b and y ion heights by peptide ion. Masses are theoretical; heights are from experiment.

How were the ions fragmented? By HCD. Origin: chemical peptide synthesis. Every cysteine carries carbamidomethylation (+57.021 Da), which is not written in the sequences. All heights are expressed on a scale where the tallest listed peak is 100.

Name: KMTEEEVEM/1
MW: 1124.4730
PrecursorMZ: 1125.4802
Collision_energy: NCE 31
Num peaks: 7
260.143 11 b2
361.190 16 b3
490.233 29 b4
619.276 42 b5
748.318 88 b6
847.387 100 b7
976.429 53 b8

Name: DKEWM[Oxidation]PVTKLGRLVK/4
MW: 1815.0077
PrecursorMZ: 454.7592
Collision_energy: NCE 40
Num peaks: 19
147.113 54 y1
187.090 5 b3^2
244.129 17 b2
246.181 6 y2
343.240 9 y6^2
353.647 9 b5^2
370.917 3 y10^3
373.172 21 b3
407.287 11 y7^2
457.811 31 y8^2
507.345 10 y9^2
555.872 27 y10^2
559.251 22 b4
572.388 55 y5
685.472 100 y6
706.286 8 b5
813.567 27 y7
914.615 58 y8
1013.683 9 y9

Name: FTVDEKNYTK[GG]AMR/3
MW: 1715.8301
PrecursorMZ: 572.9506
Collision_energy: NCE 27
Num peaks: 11
175.119 4 y1
249.123 21 b2
348.192 2 b3
377.197 5 y3
563.295 14 y8^2
627.817 16 y9^2
685.330 73 y10^2
706.346 3 b11^2
734.864 100 y11^2
785.388 39 y12^2
883.445 6 y6

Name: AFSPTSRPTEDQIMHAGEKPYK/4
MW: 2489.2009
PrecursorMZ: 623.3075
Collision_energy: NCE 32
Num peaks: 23
147.113 17 y1
219.113 49 b2
306.145 15 b3
310.176 11 y2
407.229 20 y3
465.246 23 y8^2
530.766 9 y9^2
535.324 7 y4
581.951 3 y15^3
587.308 4 y10^2
651.337 8 y11^2
662.995 4 y17^3
696.677 21 y18^3
708.851 4 y12^2
721.388 16 y6
729.028 67 y19^3
758.039 100 y20^3
773.372 3 y13^2
792.425 21 y7
807.062 5 y21^3
872.422 4 y15^2
929.484 16 y8
1060.524 8 y9

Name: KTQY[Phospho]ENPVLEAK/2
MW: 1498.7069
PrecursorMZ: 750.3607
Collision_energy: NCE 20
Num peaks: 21
147.113 15 y1
218.150 46 y2
230.150 5 b2
347.193 32 y3
358.208 5 b3
460.277 18 y4
577.268 7 b9^2
635.789 28 y10^2
641.789 13 b10^2
656.398 18 y6
677.308 17 b11^2
686.313 100 y11^2
730.281 7 b5
770.441 15 y7
844.324 16 b6
1040.445 16 b8
1153.529 22 b9
1270.572 12 y10
1282.572 33 b10
1353.609 23 b11
1371.619 29 y11

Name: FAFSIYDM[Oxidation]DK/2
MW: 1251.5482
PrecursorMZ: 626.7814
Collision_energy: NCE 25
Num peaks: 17
147.113 2 y1
219.113 96 b2
262.140 3 y2
366.181 22 b3
400.678 4 y6^2
409.175 7 y3
444.194 2 y7^2
453.213 14 b4
517.729 52 y8^2
524.202 21 y4
553.247 2 y9^2
566.297 5 b5
687.265 96 y5
800.349 49 y6
887.382 99 y7
1034.450 100 y8
1105.487 19 y9

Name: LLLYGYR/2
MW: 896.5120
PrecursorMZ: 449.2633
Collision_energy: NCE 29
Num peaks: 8
175.119 4 y1
227.175 35 b2
336.179 1 y5^2
340.259 3 b3
395.204 17 y3
558.267 48 y4
671.351 100 y5
784.435 16 y6

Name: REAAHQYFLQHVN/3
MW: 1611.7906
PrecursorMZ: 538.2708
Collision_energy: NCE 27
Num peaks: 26
133.061 11 y1
232.129 18 y2
283.146 24 b5^2
347.175 100 b6^2
369.188 16 y3
379.203 4 y6^2
428.225 14 b4
428.707 42 b7^2
460.735 1 y7^2
497.247 8 y4
502.241 29 b8^2
524.764 7 y8^2
558.783 22 b9^2
565.284 58 b5
593.294 4 y9^2
610.331 14 y5
622.812 82 b10^2
691.342 38 b11^2
693.343 5 b6
740.876 2 b12^2
757.399 19 y6
856.406 1 b7
920.462 19 y7
1048.521 2 y8
1116.558 1 b9
1244.617 6 b10

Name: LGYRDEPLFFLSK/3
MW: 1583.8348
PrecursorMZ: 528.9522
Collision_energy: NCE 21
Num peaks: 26
147.113 2 y1
171.113 10 b2
234.145 7 y2
247.652 2 y4^2
303.156 5 b5^2
321.186 19 y5^2
347.229 9 y3
367.677 19 b6^2
416.203 63 b7^2
426.255 53 y7^2
472.745 37 b8^2
494.297 35 y4
546.280 17 b9^2
605.304 4 b5
619.814 5 b10^2
626.340 3 y10^2
641.366 100 y5
676.356 1 b11^2
707.872 34 y11^2
734.347 43 b6
736.383 98 y12^2
754.450 17 y6
831.400 10 b7
851.503 18 y7
944.484 18 b8
1091.552 3 b9

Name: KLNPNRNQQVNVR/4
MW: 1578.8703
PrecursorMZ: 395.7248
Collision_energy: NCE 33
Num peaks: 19
175.119 39 y1
242.186 7 b2
244.153 1 y4^2
274.187 21 y2
322.514 2 b8^3
356.229 22 b3
362.217 6 b6^2
388.230 100 y3
408.890 3 y10^3
419.238 16 b7^2
453.282 2 b4
483.267 32 b8^2
487.299 33 y4
507.284 7 y8^2
547.297 18 b9^2
564.305 6 y9^2
567.325 5 b5
612.831 2 y10^2
615.357 3 y5

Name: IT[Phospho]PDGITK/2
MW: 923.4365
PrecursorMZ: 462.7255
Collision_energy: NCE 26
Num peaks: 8
147.113 5 y1
248.160 7 y2
295.105 30 b2
315.676 11 y6^2
418.266 10 y4
533.293 7 y5
630.346 100 y6
811.360 9 y7